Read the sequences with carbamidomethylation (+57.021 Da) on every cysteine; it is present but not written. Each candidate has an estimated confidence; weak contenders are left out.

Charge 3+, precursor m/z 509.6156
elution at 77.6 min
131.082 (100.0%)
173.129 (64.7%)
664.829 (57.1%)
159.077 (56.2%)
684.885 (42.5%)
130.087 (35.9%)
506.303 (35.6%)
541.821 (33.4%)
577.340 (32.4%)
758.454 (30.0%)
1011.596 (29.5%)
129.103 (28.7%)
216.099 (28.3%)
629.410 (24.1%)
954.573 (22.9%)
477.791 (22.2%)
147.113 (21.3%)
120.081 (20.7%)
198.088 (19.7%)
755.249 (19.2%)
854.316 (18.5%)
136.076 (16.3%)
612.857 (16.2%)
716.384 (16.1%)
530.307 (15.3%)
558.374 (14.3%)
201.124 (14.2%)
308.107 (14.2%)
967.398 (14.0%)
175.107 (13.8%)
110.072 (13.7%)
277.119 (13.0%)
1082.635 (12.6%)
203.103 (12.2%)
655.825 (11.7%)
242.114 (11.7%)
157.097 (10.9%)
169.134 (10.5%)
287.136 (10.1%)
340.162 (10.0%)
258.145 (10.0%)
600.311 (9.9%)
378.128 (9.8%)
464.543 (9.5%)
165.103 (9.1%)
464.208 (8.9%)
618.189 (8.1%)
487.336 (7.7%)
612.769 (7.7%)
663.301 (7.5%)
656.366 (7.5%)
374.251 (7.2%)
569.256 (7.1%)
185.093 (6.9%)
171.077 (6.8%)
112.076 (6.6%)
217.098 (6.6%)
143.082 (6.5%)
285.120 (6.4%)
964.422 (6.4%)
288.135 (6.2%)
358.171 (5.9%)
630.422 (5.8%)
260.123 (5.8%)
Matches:
  SAGSAAAGPVEAAIRAK (99%)
Elemental formula: C64H111N21O22; Calculated monoisotopic mass: 1525.8213 Da; Error: +2.4 ppm; Share of listed intensity explained: 56%; Protein match: BolA-like protein 1 (Bola1, Q9D8S9); Protein positions: 23-39; Taxon: Mus musculus; Neutral mass: 1525.825 Da; Termini: one end was not made by the enzyme; Order not shown by the fragments: S1-A2, P9-V10, R15-A16
Fragment matches: y1 +K 147.113, y3 +RA 374.251, y4 +I 487.336, y5 +A 558.374, y6 +A 629.410, y7 +E 758.454, y9 +PV 954.573, y9^2 477.791, y10 +G 1011.596, y10^2 506.303, y11 +A 1082.635, y11^2 541.821, y12^2 +A 577.340, y13^2 +A 612.857, y15^2 +GS 684.885, b2 +SA 159.077, b3 +G 216.099, y1-18 129.103, y1-17 130.087, y2-17 201.124, b3-18 198.088, b4-18 285.120, a2 131.082, AA internal 143.082, AGSA internal 287.136

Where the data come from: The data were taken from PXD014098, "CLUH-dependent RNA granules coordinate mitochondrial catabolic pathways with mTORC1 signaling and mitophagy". In terms of species, the sample is from Mus musculus. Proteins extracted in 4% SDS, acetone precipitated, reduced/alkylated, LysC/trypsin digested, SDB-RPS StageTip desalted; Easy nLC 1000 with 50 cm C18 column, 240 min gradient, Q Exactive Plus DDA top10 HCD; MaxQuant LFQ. Conditions of this sample: material: primary hepatocytes; genotype: liver-specific Cluh knockout. Peptides were produced with trypsin as the protease. Note that fragmentation was by HCD.